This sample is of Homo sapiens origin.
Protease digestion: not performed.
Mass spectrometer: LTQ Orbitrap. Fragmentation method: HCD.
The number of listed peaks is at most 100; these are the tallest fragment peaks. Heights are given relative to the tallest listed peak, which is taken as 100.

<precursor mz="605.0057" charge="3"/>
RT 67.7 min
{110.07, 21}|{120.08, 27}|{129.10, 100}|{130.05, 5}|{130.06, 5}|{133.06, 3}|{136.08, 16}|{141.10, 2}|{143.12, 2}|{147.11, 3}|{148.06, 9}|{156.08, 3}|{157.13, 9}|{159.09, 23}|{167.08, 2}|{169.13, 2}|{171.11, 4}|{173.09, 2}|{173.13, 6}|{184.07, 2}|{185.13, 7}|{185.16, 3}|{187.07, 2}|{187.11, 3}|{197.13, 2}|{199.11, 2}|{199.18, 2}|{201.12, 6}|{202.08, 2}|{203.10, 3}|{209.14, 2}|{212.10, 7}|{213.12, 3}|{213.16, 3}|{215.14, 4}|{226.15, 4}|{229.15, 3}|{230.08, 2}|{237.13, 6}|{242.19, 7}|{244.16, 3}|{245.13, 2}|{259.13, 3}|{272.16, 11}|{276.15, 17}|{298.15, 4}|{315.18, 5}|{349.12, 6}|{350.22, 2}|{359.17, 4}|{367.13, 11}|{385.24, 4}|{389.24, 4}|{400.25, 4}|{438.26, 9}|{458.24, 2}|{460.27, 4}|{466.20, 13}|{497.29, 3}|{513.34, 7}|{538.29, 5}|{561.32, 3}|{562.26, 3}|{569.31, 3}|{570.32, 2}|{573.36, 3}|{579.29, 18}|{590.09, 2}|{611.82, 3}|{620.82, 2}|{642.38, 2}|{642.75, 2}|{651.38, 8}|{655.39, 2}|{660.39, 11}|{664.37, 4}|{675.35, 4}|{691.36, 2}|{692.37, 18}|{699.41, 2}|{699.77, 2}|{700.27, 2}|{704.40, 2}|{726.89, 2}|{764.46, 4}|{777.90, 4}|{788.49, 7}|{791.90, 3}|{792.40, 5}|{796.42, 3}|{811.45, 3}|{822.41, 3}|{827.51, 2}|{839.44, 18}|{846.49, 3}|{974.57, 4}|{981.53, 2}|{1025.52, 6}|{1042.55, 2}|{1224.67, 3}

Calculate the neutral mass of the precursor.
With 1.00728 as the proton mass, (m/z − 1.00728) × 3 = 1811.995 Da.

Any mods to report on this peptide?
Modifications to report: none.

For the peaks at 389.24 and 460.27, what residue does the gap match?
The gap comes to 71.03. The residue that fits is alanine (A), residue mass 71.04.

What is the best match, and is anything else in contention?
NDHVLLFWKSLALKE
Certainty: secure, 99%
Competing matches: none in contention

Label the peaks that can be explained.
120.08  F immonium
159.09  W immonium
110.07  H immonium
839.44  b7
692.37  b6
579.29  b5
276.15  y2
466.20  b4
367.13  b3
272.16  int(SLA)
660.39  y6
148.06  y1
157.13  int(LA-28)
788.49  y7
185.13  int(LA)
242.19  int(LK)
1025.52  b8
237.13  int(HV)
201.12  int(SL)
173.13  int(SL-28)
349.12  b3-18
130.05  y1-18
315.18  int(WK)
664.37  a6
974.57  y8
460.27  y4
400.25  int(KSLA)
385.24  int(SLAL)
389.24  y3
675.35  b6-17
259.13  y2-17
611.82  b10-18^2
185.16  int(VL-28)
561.32  y9^2
573.36  y5
822.41  b7-17
562.26  b5-17
213.16  int(VL)
811.45  a7
209.14  int(HV-28)
184.07  b3^2
350.22  int(HVL)
230.08  b2
202.08  a2
642.38  y6-18
620.82  b10^2

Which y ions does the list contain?
y1, y2, y3, y4, y5, y6, y7, y8 and y9.